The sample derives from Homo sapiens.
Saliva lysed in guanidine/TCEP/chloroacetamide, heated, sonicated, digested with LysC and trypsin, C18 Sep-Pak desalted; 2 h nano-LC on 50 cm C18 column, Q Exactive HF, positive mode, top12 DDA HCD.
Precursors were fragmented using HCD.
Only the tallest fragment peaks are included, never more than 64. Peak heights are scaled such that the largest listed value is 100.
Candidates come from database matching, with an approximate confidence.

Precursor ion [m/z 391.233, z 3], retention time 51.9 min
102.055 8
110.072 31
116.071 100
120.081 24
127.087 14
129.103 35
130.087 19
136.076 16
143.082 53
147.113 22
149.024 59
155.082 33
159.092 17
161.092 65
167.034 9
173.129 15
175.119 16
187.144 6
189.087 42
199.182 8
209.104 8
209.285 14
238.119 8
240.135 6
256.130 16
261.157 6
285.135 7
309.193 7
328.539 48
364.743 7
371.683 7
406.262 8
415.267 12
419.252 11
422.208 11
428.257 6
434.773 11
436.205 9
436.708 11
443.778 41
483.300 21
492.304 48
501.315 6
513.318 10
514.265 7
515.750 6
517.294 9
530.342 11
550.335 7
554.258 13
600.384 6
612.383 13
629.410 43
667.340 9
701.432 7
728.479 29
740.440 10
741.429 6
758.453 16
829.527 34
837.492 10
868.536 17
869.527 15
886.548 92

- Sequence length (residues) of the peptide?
  It has 11 residues.

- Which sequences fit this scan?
  STPGTVVRLNK
Estimated confidence: 99%
Other candidates: none

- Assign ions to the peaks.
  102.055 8 unassigned
110.072 31 unassigned
116.071 100 unassigned
120.081 24 unassigned
127.087 14 int PG-CO
129.103 35 y1-H2O
130.087 19 y1-NH3
136.076 16 unassigned
143.082 53 unassigned
147.113 22 y1
149.024 59 unassigned
155.082 33 int PG
159.092 17 unassigned
161.092 65 a2
167.034 9 unassigned
173.129 15 unassigned
175.119 16 unassigned
187.144 6 unassigned
189.087 42 b2
199.182 8 unassigned
209.104 8 unassigned
209.285 14 unassigned
238.119 8 int TPG-H2O
240.135 6 unassigned
256.130 16 int TPG
261.157 6 y2
285.135 7 unassigned
309.193 7 unassigned
328.539 48 y9^3
364.743 7 y6^2
371.683 7 unassigned
406.262 8 y7-H2O^2
415.267 12 y7^2
419.252 11 unassigned
422.208 11 unassigned
428.257 6 unassigned
434.773 11 y8-H2O^2
436.205 9 unassigned
436.708 11 unassigned
443.778 41 y8^2
483.300 21 y9-H2O^2
492.304 48 y9^2
501.315 6 unassigned
513.318 10 y4-NH3
514.265 7 unassigned
515.750 6 unassigned
517.294 9 unassigned
530.342 11 y4
550.335 7 unassigned
554.258 13 unassigned
600.384 6 unassigned
612.383 13 y5-NH3
629.410 43 y5
667.340 9 unassigned
701.432 7 unassigned
728.479 29 y6
740.440 10 unassigned
741.429 6 unassigned
758.453 16 unassigned
829.527 34 y7
837.492 10 unassigned
868.536 17 y8-H2O
869.527 15 y8-NH3
886.548 92 y8